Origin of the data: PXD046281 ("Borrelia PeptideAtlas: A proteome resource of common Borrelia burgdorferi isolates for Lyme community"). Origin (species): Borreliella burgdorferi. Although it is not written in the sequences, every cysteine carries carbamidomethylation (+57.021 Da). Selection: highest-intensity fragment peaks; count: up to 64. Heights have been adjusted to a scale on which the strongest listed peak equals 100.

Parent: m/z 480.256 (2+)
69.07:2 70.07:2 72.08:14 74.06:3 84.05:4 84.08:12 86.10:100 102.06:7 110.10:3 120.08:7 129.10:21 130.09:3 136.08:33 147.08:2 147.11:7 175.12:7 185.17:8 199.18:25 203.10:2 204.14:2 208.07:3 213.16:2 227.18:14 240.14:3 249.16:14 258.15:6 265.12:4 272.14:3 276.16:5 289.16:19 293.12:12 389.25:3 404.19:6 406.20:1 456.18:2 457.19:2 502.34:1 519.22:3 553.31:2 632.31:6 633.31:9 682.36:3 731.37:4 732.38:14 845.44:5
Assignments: -
Best match: no reliable match
Observed mass: 958.497 Da